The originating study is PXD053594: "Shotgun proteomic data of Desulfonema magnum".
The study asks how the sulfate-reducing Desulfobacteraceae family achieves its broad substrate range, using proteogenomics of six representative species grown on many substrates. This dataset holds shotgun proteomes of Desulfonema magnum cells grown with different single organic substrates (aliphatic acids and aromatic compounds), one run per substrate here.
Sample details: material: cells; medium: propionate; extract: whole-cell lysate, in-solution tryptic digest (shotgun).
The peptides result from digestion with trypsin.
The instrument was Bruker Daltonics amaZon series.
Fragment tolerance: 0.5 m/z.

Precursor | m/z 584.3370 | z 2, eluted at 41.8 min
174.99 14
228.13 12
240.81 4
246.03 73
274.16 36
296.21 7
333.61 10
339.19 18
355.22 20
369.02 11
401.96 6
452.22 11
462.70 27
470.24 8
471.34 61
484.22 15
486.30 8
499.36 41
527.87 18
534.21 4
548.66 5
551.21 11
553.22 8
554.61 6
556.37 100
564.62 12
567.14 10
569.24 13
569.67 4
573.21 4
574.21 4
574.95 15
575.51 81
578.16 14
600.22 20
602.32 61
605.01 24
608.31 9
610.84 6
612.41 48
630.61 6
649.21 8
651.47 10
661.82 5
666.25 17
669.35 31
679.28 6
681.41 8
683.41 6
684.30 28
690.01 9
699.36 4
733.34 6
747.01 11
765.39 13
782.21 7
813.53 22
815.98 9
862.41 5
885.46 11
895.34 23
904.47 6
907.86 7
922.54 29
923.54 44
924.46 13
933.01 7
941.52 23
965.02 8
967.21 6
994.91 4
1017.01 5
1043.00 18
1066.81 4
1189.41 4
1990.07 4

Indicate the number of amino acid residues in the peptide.
Peptide length = 11 residues.

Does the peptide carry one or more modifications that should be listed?
None to report.

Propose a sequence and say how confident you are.
IIQEQGPGVAR - firm, 99%

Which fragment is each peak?
174.99: y1+ | 228.13: y2-H2O+ | 246.03: y2+ | 355.22: b3+ | 471.34: y9++ | 484.22: b4+ | 499.36: y5+ | 527.87: y10++ | 556.37: y6+ | 575.51: p-H2O++ | 612.41: b5+ | 651.47: b6-H2O+ | 669.35: b6+ | 684.30: y7+ | 813.53: y8+ | 904.47: b9-H2O+ | 922.54: b9+ | 923.54: y9-H2O+ | 941.52: y9+

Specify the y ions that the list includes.
y1, y2, y5, y6, y7, y8, y9 and y10.

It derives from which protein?
DUF1638 (dnm_035180, A0A975BKP0), residues 90 to 100.

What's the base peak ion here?
The signal at m/z 556.37 corresponds to y6+, namely the last 6 residues (GPGVAR), charge 1+.